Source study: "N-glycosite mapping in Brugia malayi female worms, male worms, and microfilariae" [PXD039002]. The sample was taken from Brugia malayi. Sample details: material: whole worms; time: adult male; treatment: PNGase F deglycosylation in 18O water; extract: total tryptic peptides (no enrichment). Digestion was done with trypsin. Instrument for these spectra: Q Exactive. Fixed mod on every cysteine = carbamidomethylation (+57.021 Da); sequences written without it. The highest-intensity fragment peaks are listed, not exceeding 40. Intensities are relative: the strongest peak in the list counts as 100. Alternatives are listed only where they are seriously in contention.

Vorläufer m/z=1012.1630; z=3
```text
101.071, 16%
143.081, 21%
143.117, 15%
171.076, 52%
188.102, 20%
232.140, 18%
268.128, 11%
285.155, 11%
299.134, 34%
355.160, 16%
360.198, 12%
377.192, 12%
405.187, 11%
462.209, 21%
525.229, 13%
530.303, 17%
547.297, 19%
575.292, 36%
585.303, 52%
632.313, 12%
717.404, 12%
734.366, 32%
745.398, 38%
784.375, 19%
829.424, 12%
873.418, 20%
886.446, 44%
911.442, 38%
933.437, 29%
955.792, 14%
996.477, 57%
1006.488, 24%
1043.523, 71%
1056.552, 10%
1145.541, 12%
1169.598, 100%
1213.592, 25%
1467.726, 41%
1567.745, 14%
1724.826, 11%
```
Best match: GLP[Oxidation]GPHGLP[Oxidation]GQP[Oxidation]GPP[Oxidation]GSP[Oxidation]GQP[Oxidation]GLGGNQGLQGR 0.35
Identified fragments: 101.071 immonium Q; 143.081 internal P[Oxidation]G-CO; 143.117 a(2)+; 171.076 internal P[Oxidation]G; 232.140 y(2)+; 268.128 internal P[Oxidation]GP; 285.155 internal GLGG; 299.134 internal P[Oxidation]GQ; 355.160 internal PP[Oxidation]GS; 360.198 y(3)+; 405.187 internal P[Oxidation]GPH; 462.209 internal P[Oxidation]GPHG; 525.229 internal P[Oxidation]GPP[Oxidation]GS; 530.303 y(5)+; 547.297 a(6)+; 575.292 b(6)+; 585.303 y(12)++; 632.313 b(7)+; 717.404 a(8)+; 734.366 y(15)++; 745.398 b(8)+; 784.375 b(17)++; 829.424 y(8)+; 886.446 y(9)+; 911.442 y(19)++; 933.437 b(20)++; 996.477 y(21)++; 1006.488 prec-NH3+++; 1043.523 b(11)+; 1056.552 y(11)+; 1145.541 y(24)++; 1169.598 y(12)+; 1213.592 b(13)+; 1467.726 y(15)+; 1567.745 b(17)+; 1724.826 y(18)+